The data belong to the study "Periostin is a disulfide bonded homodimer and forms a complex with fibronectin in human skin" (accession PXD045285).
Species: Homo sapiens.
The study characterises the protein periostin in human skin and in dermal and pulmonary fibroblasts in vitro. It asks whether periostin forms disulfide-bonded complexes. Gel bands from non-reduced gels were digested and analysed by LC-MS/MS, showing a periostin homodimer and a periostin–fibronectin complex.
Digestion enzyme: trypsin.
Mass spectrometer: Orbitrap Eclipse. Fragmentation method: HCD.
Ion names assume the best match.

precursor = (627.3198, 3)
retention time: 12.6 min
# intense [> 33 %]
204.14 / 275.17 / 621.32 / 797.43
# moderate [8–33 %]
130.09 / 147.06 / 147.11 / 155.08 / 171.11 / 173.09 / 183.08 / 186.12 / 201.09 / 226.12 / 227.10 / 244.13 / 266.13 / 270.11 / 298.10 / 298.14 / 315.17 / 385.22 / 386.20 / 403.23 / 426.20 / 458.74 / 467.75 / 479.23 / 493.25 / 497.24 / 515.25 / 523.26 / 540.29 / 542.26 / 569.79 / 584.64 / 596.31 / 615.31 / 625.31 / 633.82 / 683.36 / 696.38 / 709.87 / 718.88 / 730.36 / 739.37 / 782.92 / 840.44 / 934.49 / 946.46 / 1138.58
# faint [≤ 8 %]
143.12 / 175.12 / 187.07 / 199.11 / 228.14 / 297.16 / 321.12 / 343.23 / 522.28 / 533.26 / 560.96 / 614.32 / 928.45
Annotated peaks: 147.11 y1+ +K | 204.14 y2+ +G | 275.17 y3+ +A | 403.23 y4+ +Q | 540.29 y5+ +H | 696.38 y7+ +GV | 797.43 y8+ +T | 934.49 y9+ +H | 467.75 y9++ | 1138.58 y11+ +GF | 569.79 y11++ | 633.82 y12++ +Q | 683.36 y13++ +V | 718.88 y14++ +A | 782.92 y15++ +K | 522.28 y15+++ | 840.44 y16++ +D | 201.09 b2+ +EA | 515.25 b5+ +DKA | 614.32 b6+ +V | 946.46 b9+ +QGF | 542.26 b10++ +H | 739.37 b14++ | 130.09 y1-NH3+ | 186.12 y2-H2O+ | 385.22 y4-H2O+ | 386.20 y4-NH3+ | 523.26 y5-NH3+ | 458.74 y9-H2O++ | 625.31 y12-NH3++ | 709.87 y14-H2O++ | 183.08 b2-H2O+ | 298.10 b3-H2O+ | 426.20 b4-H2O+ | 497.24 b5-H2O+ | 596.31 b6-H2O+ | 928.45 b9-H2O+ | 533.26 b10-H2O++ | 730.36 b14-H2O++ | 173.09 a2+ | 621.32 prec-H2O+++ | 143.12 internal AV-CO | 171.11 internal AV | 187.07 internal AD | 228.14 internal VQ | 244.13 internal DK | 266.13 internal HQ | 315.17 internal ADK
Leading candidate: EADKAVQGFHTGVHQAGK, probability 99%
Mods: none
Chemical formula: C81H126N26O26
Error: +2.1 ppm
Bonds covered: 14 of 17
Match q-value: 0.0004
Source protein: Suprabasin (SBSN, Q6UWP8)
Location: 472-489
Organism: Homo sapiens